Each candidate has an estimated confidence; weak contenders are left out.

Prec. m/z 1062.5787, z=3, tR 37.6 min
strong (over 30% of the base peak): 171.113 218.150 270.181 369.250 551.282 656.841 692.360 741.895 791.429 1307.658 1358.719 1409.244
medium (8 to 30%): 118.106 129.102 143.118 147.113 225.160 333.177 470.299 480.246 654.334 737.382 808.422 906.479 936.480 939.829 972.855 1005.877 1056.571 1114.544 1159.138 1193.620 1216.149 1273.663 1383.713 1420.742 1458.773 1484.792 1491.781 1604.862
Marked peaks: 147.113 y1 +K; 218.150 y2 +A; 333.177 y3 +D; 480.246 y4 +F; 551.282 y5 +A; 737.382 y7 +SV; 808.422 y8 +A; 936.480 y9 +Q; 1193.620 y11 +EK; 1307.658 y12 +N; 654.334 y12²⁺; 1420.742 y13 +I; 1491.781 y14 +A; 1604.862 y15 +L; 1216.149 y23²⁺; 1273.663 y24²⁺ +D; 1358.719 y26²⁺ +GL; 1409.244 y27²⁺ +T; 1458.773 y28²⁺ +V; 972.855 y28³⁺; 1005.877 y29³⁺ +V; 171.113 b2 +AV; 270.181 b3 +V; 369.250 b4 +V; 470.299 b5 +T; 656.841 b13²⁺; 1383.713 b14 +A; 692.360 b14²⁺; 741.895 b15²⁺ +V; 791.429 b16²⁺ +V; 1484.792 b29²⁺; 129.102 y1-H2O; 143.118 a2; 1056.571 parent-H2O³⁺
ID: AVVVTGLDDKDAQAVVLAINEKQASVAFDAK (confidence 99%)
PTMs: none; Molecular formula: C140H233N37O47; Theoretical neutral mass: 3184.6980 Da; Precursor mass error: +5.1 ppm; Matched intensity: 91%; Backbone bonds with an ion: 22 of 30; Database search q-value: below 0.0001; Protein match: 4Fe-4S ferredoxin iron-sulfur binding domain-containing protein (Celly_1857, F0RCI3); Location: 348-378; Organism: Cellulophaga lytica; Precursor neutral mass: 3184.714 Da; Residues whose order the peaks leave open: A1-V2, G6-L7, D9-Q13, E21-K22, S25-V26

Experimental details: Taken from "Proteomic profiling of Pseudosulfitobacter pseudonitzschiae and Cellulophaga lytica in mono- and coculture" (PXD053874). Species in the dataset: Cellulophaga lytica and Pseudosulfitobacter pseudonitzschiae. Recorded for this sample: material: cells from agar colonies; medium: RMAR agar (1.2% agar). Cleaved with trypsin. Tandem mass spectra were obtained on Orbitrap Exploris 480 by means of HCD fragmentation.